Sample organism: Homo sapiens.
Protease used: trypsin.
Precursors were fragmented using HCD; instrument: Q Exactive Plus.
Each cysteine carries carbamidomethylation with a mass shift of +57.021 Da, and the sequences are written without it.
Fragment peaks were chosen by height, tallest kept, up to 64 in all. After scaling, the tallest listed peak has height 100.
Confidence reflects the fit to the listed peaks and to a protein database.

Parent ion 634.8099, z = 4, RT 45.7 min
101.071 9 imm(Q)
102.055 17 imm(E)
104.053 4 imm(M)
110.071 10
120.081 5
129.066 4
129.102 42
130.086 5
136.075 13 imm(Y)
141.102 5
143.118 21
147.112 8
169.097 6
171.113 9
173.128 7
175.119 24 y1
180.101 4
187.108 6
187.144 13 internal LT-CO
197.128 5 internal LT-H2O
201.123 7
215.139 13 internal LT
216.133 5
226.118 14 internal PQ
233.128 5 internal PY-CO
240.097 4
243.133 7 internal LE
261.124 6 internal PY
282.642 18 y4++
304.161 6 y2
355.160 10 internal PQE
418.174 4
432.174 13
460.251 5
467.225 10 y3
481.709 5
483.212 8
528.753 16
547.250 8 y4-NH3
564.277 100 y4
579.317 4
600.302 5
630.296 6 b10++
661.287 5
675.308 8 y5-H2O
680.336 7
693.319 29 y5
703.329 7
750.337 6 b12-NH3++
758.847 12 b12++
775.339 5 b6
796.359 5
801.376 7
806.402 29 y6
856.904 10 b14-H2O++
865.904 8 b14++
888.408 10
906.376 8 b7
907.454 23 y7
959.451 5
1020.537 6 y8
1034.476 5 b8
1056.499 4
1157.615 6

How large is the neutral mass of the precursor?
Mass (neutral) 2535.210 Da, computed as (m/z − 1.00728) × 4.

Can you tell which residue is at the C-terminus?
That is arginine (R).

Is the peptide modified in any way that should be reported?
Yes, report oxidation on M2.

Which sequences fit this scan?
KM(ox)QQENMKPQEQLTLEPYER
Match confidence: good, 95%

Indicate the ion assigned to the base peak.
The ion observed at m/z 564.277 is y4. It represents the last 4 residues (PYER), charge 1+.